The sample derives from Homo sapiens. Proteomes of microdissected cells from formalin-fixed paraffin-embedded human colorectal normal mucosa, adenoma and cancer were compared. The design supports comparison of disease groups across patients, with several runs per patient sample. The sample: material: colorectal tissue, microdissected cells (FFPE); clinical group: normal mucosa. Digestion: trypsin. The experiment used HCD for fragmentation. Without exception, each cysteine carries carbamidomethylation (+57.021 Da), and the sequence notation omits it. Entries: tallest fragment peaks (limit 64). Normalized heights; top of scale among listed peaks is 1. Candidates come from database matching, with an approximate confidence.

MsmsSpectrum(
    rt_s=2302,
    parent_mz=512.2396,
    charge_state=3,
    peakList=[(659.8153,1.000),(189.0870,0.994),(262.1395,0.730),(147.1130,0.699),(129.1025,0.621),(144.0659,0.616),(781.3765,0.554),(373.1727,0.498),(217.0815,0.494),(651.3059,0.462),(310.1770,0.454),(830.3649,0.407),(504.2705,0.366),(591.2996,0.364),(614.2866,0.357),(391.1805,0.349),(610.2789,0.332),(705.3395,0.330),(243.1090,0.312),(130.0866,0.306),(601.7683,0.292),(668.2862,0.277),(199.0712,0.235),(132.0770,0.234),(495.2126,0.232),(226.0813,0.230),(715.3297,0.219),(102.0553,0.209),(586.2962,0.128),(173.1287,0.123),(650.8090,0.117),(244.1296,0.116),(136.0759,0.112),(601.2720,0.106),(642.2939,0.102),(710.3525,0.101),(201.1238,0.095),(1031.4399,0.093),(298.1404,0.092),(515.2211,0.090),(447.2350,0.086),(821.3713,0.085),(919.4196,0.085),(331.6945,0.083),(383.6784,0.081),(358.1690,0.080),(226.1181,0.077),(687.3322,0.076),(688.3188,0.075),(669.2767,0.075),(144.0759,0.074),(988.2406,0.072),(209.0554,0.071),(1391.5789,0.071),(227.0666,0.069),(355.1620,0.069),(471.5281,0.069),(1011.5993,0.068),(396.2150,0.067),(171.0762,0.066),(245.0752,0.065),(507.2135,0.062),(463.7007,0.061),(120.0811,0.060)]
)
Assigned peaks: 147.1130 [y1+ +K], 262.1395 [y2+ +D], 391.1805 [y3+ +E], 504.2705 [y4+ +L], 591.2996 [y5+ +S], 705.3395 [y6+ +N], 610.2789 [y10++], 659.8153 [y11++ +V], 217.0815 [b2+ +DT], 586.2962 [b5+ +VRN], 715.3297 [b6+ +E], 358.1690 [b6++], 830.3649 [b7+ +D], 1031.4399 [b9+ +NS], 129.1025 [y1-H2O+], 130.0866 [y1-NH3+], 244.1296 [y2-H2O+], 373.1727 [y3-H2O+], 687.3322 [y6-H2O+], 688.3188 [y6-NH3+], 601.2720 [y10-H2O++], 601.7683 [y10-NH3++], 650.8090 [y11-H2O++], 651.3059 [y11-NH3++], 199.0712 [b2-H2O+], 298.1404 [b3-H2O+], 463.7007 [b8-H2O++], 507.2135 [b9-H2O++], 189.0870 [a2+], 173.1287 [int(TV-CO)], 201.1238 [int(TV)], 227.0666 [int(ED-H2O)], 245.0752 [int(ED)], 515.2211 [int(RNED)], 102.0553 [imm. E]
Peptide: DTVRNEDNSLEDK - 99%
Mods: none
Calculated monoisotopic mass: 1533.6907 Da
Mass error: +4.1 ppm
Explained intensity: 68%
Bond coverage: 10 of 12
Organism: Homo sapiens
Residues whose order the peaks leave open: D1-T2, R4-N5